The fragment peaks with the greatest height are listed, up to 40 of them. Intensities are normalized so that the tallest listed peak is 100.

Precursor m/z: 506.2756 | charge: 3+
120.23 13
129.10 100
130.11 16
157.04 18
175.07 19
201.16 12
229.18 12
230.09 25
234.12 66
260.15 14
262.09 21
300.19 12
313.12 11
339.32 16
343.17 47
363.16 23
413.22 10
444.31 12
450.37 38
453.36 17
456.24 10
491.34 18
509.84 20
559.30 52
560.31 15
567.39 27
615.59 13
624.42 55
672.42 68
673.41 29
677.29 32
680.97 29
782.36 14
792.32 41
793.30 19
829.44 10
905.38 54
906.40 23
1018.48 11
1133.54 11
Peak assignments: 129.10 [a2]; 157.04 [b2]; 175.07 [y1]; 262.09 [y2]; 339.32 [y5(2+)]; 363.16 [y3]; 444.31 [y7-H2O(2+)]; 453.36 [y7(2+)]; 491.34 [y4]; 509.84 [y8(2+)]; 567.39 [y9(2+)]; 624.42 [y10(2+)]; 677.29 [y5]; 680.97 [y11(2+)]; 792.32 [y6]; 793.30 [y6+i]; 905.38 [y7]; 906.40 [y7+i]; 1018.48 [y8]; 1133.54 [y9]
Ranked matches:
  GVINDILDWKTSR (prob. 0.99)
Mods: none
Calculated monoisotopic mass: 1515.8045 Da
Mass error: +0.3 ppm
Share of listed intensity explained: 54%
Bond coverage: 11 of 12
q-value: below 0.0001
Precursor neutral mass: 1515.805 Da

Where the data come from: Peptides were produced with trypsin as the protease. Acquisition details: instrument Orbitrap Fusion, fragmentation HCD. Fragment tolerance: 0.5 m/z.